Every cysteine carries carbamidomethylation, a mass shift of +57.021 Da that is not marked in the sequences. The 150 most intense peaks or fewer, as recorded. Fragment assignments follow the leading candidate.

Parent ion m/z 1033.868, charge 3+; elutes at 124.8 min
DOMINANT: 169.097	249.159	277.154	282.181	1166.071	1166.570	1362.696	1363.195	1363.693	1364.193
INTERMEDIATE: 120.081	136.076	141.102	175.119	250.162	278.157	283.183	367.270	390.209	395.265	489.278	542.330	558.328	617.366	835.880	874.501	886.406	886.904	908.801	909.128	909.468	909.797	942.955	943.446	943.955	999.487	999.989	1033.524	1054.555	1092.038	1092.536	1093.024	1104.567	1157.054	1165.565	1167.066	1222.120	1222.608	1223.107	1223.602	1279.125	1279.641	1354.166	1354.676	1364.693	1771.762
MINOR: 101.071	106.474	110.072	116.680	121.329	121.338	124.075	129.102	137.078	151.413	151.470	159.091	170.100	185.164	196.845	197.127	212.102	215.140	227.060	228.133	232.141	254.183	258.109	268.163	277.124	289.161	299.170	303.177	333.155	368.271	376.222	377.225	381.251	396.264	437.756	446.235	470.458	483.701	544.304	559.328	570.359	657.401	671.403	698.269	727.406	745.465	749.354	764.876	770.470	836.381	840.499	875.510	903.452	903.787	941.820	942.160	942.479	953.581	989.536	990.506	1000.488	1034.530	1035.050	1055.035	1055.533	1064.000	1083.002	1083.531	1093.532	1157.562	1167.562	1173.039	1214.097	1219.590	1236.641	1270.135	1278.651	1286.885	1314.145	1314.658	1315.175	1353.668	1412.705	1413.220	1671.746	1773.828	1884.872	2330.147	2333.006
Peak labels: 175.119 (y1), 232.141 (y2), 289.161 (y3), 390.209 (y4), 489.278 (y5), 617.366 (y6), 745.465 (y7), 874.501 (y8), 437.756 (y8²⁺), 989.536 (y9), 1104.567 (y10), 1219.590 (y11), 835.880 (y15²⁺), 886.406 (y16²⁺), 1884.872 (y17), 942.955 (y17²⁺), 999.487 (y18²⁺), 1092.038 (y20²⁺), 2330.147 (y21), 1165.565 (y21²⁺), 1222.120 (y22²⁺), 1278.651 (y23²⁺), 1314.145 (y24²⁺), 1362.696 (y25²⁺), 908.801 (y25³⁺), 941.820 (y26³⁺), 277.154 (b2), 376.222 (b3), 544.304 (b5), 657.401 (b6), 770.470 (b7), 1083.531 (y20-NH3²⁺), 1157.054 (y21-NH3²⁺), 1270.135 (y23-NH3²⁺), 1353.668 (y25-H2O²⁺), 1354.166 (y25-NH3²⁺), 249.159 (a2), 141.102 (int PA-CO), 169.097 (int PA), 197.127 (int VP), 215.140 (int LT), 268.163 (int VPA), 282.181 (int PAL), 299.170 (int GQL), 333.155 (int FGQ), 381.251 (int VPAL), 395.265 (int PALI), 542.330 (int PALIF), 101.071 (imm(Q)), 120.081 (imm(F)), 136.076 (imm(Y)), 137.078 (imm(Y) M+1), 170.100 (int PA M+1), 250.162 (a2 M+1), 278.157 (b2 M+1), 283.183 (int PAL M+1), 836.381 (y15²⁺ M+1), 875.510 (y8 M+1), 886.904 (y16²⁺ M+1), 909.128 (y25³⁺ M+1), 909.468 (y25³⁺ M+2), 909.797 (y25³⁺ M+3), 942.160 (y26³⁺ M+1), 999.989 (y18²⁺ M+1), 1000.488 (y18²⁺ M+2), 1092.536 (y20²⁺ M+1), 1157.562 (y21-NH3²⁺ M+1), 1166.071 (y21²⁺ M+1), 1166.570 (y21²⁺ M+2), 1167.066 (y21²⁺ M+3), 1354.676 (y25-NH3²⁺ M+1), 1363.195 (y25²⁺ M+1), 1363.693 (y25²⁺ M+2), 1364.193 (y25²⁺ M+3)
Peptide call: IYVPALIFGQLLTSSNYDDDEKKVTGGR
Est. probability: 99%
Alternative assignments: n/a
Explained intensity: 78% | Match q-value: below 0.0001 | From protein: DNA topoisomerase 2-alpha (Top2a, Q01320) | Organism: Mus musculus | Order not shown by the fragments: I1-Y2, G9-Q10, S14-Y17

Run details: Sample from Mus musculus. Experimental condition: strain: E14 embryonic stem cells; material: nuclear extract; genotype: endogenous N-terminal FLAG-HA-tagged Kat6b; treatment: FLAG affinity purification, bait KAT6B; extract: anti-FLAG pull-down eluate, in-gel trypsin digest. enzyme=trypsin. Acquisition: HCD on Orbitrap Fusion Lumos.